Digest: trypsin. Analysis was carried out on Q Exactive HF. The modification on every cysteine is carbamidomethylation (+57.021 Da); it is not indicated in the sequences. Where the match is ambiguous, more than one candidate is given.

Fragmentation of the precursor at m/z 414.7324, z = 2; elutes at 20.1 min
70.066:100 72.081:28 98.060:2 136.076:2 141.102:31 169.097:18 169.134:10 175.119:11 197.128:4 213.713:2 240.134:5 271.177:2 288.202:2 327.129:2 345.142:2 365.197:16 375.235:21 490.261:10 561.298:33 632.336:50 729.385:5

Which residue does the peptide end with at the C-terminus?
Arginine [R].

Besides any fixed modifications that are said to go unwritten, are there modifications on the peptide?
Nope.

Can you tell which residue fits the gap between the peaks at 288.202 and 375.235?
That is a gap of 87.033, so it matches serine (S) (residue mass 87.032).

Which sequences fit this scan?
VPAADSIR
Estimated confidence: confident

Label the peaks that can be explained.
70.066 → imm. P
632.336 → y6+
561.298 → y5+
141.102 → PA-CO internal
72.081 → imm. V
375.235 → y3+
169.097 → PA internal
365.197 → y7++
175.119 → y1+
490.261 → y4+
169.134 → a2+
240.134 → PAA internal
729.385 → y7+
197.128 → b2+
271.177 → y2-NH3+
288.202 → y2+
345.142 → AADS internal

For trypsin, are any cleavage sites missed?
It has none.

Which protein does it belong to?
Formate--tetrahydrofolate ligase (fhs, A0A1I7NRS2, Hyphomicrobium facile), residues 540 to 547.